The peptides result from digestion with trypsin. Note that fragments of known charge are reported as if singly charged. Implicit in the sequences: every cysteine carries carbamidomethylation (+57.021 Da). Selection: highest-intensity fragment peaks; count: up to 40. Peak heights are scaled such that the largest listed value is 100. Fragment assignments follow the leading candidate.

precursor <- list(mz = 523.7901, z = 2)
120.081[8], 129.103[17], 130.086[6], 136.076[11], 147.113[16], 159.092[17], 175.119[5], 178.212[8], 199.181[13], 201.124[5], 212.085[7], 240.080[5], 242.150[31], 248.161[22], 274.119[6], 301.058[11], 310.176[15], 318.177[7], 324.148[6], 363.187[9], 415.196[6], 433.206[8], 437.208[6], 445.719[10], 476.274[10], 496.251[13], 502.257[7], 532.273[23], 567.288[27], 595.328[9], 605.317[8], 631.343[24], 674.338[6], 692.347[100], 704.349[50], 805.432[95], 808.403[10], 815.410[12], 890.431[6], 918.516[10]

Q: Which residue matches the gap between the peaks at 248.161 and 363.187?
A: Here the gap is 115.026, a match for aspartate (D) with its residue mass of 115.027.

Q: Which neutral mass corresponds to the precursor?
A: 1045.566 Da, calculated as (m/z − 1.00728) × 2.

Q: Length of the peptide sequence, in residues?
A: It has 10 residues.

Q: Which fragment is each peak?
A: 129.103: y1-H2O | 130.086: y1-NH3 | 147.113: y1 | 201.124: int(LS) | 242.150: b3 | 248.161: y2 | 363.187: y3 | 476.274: y4 | 605.317: y5 | 674.338: y6-H2O | 692.347: y6 | 805.432: y7 | 918.516: y8

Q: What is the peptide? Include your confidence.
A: GAILSELDTK
Match confidence: near certain, 99%

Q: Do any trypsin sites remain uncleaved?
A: No site was missed.